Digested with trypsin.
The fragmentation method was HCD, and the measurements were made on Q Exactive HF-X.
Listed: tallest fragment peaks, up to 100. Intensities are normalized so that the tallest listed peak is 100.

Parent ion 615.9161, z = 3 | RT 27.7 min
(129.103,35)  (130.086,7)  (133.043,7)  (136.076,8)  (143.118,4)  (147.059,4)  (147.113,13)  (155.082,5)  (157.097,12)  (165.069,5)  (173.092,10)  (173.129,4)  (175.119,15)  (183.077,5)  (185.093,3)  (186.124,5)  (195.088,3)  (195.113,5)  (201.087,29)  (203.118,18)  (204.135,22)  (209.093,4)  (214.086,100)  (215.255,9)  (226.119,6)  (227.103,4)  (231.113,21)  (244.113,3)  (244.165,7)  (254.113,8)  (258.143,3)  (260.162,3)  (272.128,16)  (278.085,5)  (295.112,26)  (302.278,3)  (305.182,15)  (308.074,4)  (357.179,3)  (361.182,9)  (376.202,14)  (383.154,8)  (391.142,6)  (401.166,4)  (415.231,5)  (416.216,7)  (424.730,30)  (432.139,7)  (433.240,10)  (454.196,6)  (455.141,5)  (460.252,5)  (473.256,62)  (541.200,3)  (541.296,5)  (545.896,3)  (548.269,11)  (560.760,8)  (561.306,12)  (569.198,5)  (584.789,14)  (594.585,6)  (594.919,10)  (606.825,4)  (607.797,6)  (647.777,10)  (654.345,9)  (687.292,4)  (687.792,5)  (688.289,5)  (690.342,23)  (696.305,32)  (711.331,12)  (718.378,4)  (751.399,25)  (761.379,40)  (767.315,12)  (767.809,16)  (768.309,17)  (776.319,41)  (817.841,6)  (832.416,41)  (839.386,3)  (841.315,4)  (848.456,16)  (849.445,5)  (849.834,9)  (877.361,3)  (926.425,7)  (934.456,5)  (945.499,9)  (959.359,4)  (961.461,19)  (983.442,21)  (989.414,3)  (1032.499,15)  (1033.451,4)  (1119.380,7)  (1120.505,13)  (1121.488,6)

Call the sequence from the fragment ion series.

Neutral mass 1844.726 Da (precursor m/z 615.9161, 3+).

y series, read from the C-terminus, starting from water plus a proton (19.018):
y1 147.113: +128.095 = K
y2 204.135: +57.022 = G
y3 305.182: +101.047 = T
y4 433.240: +128.058 = Q
y5 548.269: +115.029 = D
y6 711.331: +163.062 = Y
y7 839.386: +128.055 = Q
y8 926.425: +87.039 = S
y9 983.442: +57.017 = G
y10 1120.505: +137.063 = H
Remainder from the last y ion to MH+: 725.23 = a stretch that the mass alone does not identify

From a start of one proton (1.007), the b ions read from the N-terminal end:
b2 295.112: +294.105 = a gap (could be F + M(+15.99), or M + Y, in either order)
b3 455.141: +160.029 = C(+57.02)

Given the precursor mass, the b ion at 455.141 and the y ion at 1120.505 break bonds that are 271.10 apart: a stretch that the mass alone does not identify

Combined: [294.105]C[+57.0215][271.10]HGSQYDQTGK. These steps give only the mass of each gap.

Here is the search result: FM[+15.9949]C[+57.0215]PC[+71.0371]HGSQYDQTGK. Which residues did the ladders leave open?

294.105 Da is FM[+15.9949], whose residues add up to 294.104.
271.10 Da is PC[+71.0371], whose residues add up to 271.099.
The whole peptide comes to 1844.728 Da, against 1844.726 measured.

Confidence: very likely
Fragment assignments: y(1)-H2O+ at 129.10, y(1)-NH3+ at 130.09, immonium C(cam) at 133.04, immonium Y at 136.08, y(1)+ at 147.11, y(2)-H2O+ at 186.12, y(2)+ at 204.14, b(2)-CH4SO+ at 231.11, b(2)+ at 295.11, y(3)+ at 305.18, b(3)-CH4SO+ at 391.14, y(4)-H2O+ at 415.23, y(4)-NH3+ at 416.22, internal C[+57.0215]PC[+71.0371] at 432.14, y(4)+ at 433.24, b(3)+ at 455.14, y(5)+ at 548.27, y(10)++ at 560.76, internal C[+57.0215]PC[+71.0371]H at 569.20, prec-CH4SO+++ at 594.59, prec-CH4SO+++ M+1 at 594.92, y(11)++ at 647.78, y(12)-H2O++ at 687.29, y(12)-NH3++ at 687.79, y(12)-NH3++ M+1 at 688.29, y(12)++ at 696.31, y(6)+ at 711.33, y(13)-H2O++ at 767.32, y(13)-NH3++ at 767.81, y(13)-NH3++ M+1 at 768.31, y(13)++ at 776.32, y(14)-CH4SO++ at 817.84, y(7)+ at 839.39, b(14)-H2O++ at 841.32, y(14)++ at 849.83, y(8)+ at 926.43, y(9)+ at 983.44, y(10)+ at 1120.51